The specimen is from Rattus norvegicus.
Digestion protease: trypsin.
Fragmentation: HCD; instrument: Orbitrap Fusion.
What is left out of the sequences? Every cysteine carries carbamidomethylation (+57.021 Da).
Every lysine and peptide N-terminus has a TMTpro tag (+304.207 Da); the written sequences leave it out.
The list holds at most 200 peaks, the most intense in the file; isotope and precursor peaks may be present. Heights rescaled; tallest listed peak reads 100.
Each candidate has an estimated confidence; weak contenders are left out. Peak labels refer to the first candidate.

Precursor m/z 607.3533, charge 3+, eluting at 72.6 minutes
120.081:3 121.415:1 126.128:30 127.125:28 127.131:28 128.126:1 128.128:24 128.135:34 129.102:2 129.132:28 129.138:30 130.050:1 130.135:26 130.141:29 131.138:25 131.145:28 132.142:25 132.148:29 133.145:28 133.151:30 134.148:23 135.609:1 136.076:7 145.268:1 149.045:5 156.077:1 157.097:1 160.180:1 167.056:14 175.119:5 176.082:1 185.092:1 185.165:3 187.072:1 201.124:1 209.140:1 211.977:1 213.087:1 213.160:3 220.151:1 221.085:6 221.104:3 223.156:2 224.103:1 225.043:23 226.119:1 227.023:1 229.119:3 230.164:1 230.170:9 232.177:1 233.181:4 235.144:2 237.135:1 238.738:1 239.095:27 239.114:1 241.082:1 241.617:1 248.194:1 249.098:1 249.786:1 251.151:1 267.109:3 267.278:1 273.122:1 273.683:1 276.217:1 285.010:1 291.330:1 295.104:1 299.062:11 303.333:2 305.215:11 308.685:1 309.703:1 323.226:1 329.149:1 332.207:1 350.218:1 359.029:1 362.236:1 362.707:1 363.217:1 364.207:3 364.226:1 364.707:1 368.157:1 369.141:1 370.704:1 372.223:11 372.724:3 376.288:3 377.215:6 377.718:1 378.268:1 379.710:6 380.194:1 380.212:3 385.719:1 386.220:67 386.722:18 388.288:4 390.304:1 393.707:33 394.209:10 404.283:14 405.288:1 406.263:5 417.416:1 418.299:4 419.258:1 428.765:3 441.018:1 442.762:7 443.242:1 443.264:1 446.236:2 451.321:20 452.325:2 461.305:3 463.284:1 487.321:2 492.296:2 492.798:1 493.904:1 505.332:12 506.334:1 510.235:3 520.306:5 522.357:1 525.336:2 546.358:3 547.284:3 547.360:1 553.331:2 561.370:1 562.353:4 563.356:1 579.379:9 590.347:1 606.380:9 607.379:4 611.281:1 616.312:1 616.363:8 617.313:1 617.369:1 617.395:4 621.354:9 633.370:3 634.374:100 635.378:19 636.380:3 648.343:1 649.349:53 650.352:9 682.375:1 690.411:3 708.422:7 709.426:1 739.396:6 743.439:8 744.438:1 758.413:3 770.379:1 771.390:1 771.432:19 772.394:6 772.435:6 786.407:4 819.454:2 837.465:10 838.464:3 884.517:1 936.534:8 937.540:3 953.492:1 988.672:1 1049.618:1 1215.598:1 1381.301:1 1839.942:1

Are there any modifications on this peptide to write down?
Nope.

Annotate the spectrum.
126.128 -> tag reporter; 127.125 -> tag reporter; 127.131 -> tag reporter; 128.126 -> tag reporter; 128.128 -> tag reporter; 128.135 -> tag reporter; 129.132 -> tag reporter; 129.138 -> tag reporter; 130.135 -> tag reporter; 130.141 -> tag reporter; 131.138 -> tag reporter; 131.145 -> tag reporter; 132.142 -> tag reporter; 132.148 -> tag reporter; 133.145 -> tag reporter; 133.151 -> tag reporter; 134.148 -> tag reporter; 185.165 -> int IV-CO; 201.124 -> int VE-CO; 213.160 -> int IV; 223.156 -> int HI-CO; 229.119 -> int VE; 239.114 -> int EH-CO; 249.098 -> int EH-H2O; 251.151 -> int HI; 267.109 -> int EH; 305.215 -> cleaved tag; 350.218 -> int HIV; 368.157 -> int TEH; 376.288 -> a1; 377.215 -> b4-H2O++; 377.718 -> b4-H2O++ 13C; 380.194 -> int EHI; 386.220 -> b4++; 386.722 -> b4++ 13C; 404.283 -> b1; 405.288 -> b1 13C; 442.762 -> b5++; 443.264 -> b5++ 13C; 451.321 -> y1; 452.325 -> y1 13C; 487.321 -> b2-H2O; 492.296 -> b6++; 492.798 -> b6++ 13C; 505.332 -> b2; 506.334 -> b2 13C; 561.370 -> y2-H2O; 562.353 -> y2-NH3; 563.356 -> y2-NH3 13C; 579.379 -> y2; 616.363 -> b3-H2O; 617.369 -> b3-H2O 13C; 634.374 -> b3; 635.378 -> b3 13C; 636.380 -> b3 13C2; 690.411 -> y3-H2O; 708.422 -> y3; 709.426 -> y3 13C; 743.439 -> a4; 744.438 -> a4 13C; 771.432 -> b4; 772.435 -> b4 13C; 819.454 -> y4-H2O; 837.465 -> y4; 838.464 -> y4 13C; 884.517 -> b5; 936.534 -> y5; 937.540 -> y5 13C; 1049.618 -> y6

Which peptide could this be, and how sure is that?
VTEHIVEEQK
Assignment confidence: firm

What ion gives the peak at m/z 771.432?
Ion: b4. m/z: 771.432. Corresponds to the first 4 residues (VTEH), charge 1+.

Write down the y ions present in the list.
y1, y2, y3, y4, y5 and y6.

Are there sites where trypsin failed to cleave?
No missed sites.